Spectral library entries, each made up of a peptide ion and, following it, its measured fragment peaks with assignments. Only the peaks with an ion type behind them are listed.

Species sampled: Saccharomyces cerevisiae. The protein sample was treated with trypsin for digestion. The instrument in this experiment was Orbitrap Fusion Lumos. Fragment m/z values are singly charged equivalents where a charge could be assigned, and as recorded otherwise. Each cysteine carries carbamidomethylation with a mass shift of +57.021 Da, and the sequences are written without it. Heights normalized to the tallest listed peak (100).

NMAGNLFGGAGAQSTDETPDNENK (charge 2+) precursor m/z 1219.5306
1. 218.096,8 a2
2. 229.064,4 b2-NH3
3. 243.109,6 int AGN
4. 246.091,16 b2
5. 261.156,9 y2
6. 317.128,10 b3
7. 374.151,6 b4
8. 390.200,5 y3
9. 456.173,8 int PDNE
10. 471.166,11 b5-NH3
11. 488.193,7 b5
12. 504.242,15 y4
13. 584.251,15 b6-NH3
14. 601.277,17 b6
15. 619.269,3 y5
16. 698.311,7 y6-H2O
17. 699.296,13 y6-NH3
18. 716.322,100 y6
19. 731.318,8 b7-NH3
20. 748.347,6 b7
21. 800.340,4 y7-NH3
22. 817.370,18 y7
23. 916.401,4 b10-NH3
24. 928.401,6 y8-H2O
25. 946.414,13 y8
26. 1061.441,13 y9
27. 1162.488,12 y10
28. 1249.519,24 y11
29. 1359.562,5 y12-H2O
30. 1360.552,12 y12-NH3
31. 1377.577,11 y12
32. 1431.589,4 y13-NH3
33. 1448.616,10 y13
34. 1487.633,4 y14-H2O
35. 1505.634,22 y14
36. 1576.673,9 y15
37. 1633.704,12 y16
38. 1672.704,5 y17-H2O
39. 1673.694,6 y17-NH3
40. 1690.720,44 y17
41. 1819.798,6 b19
42. 1820.762,4 y18-NH3
43. 1837.787,27 y18
Estimated probability: 99%

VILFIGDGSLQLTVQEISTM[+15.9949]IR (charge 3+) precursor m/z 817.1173
1. 185.165,48 a2
2. 199.180,6 int IL-CO
3. 201.124,10 int SL
4. 213.160,57 b2
5. 227.176,5 int IL
6. 228.134,8 int VQ
7. 233.165,11 int LF-CO
8. 242.150,10 int LQ
9. 258.109,14 int QE
10. 261.160,14 int LF
11. 288.203,15 y2
12. 317.108,6 int GDGS
13. 326.244,47 b3
14. 374.246,13 int ILF
15. 435.237,7 y3
16. 445.316,7 a4
17. 473.313,43 b4
18. 536.286,21 y4
19. 559.320,37 y5-CH4SO
20. 586.399,10 b5
21. 623.319,61 y5
22. 672.406,23 y6-CH4SO
23. 736.404,57 y6
24. 801.448,31 y7-CH4SO
25. 865.447,64 y7
26. 884.484,17 b9-H2O
27. 902.496,12 b9
28. 929.503,62 y8-CH4SO
29. 975.494,17 y8-H2O
30. 976.479,13 y8-NH3
31. 993.505,100 y8
32. 997.570,11 b10-H2O
33. 1028.573,27 y9-CH4SO
34. 1092.574,52 y9
35. 1129.624,34 y10-CH4SO
36. 1143.643,12 b11
37. 1193.623,44 y10
38. 1242.704,7 y11-CH4SO
39. 1306.716,18 y11
40. 1339.769,8 b13-H2O
41. 1434.768,6 y12
Estimated probability: 99%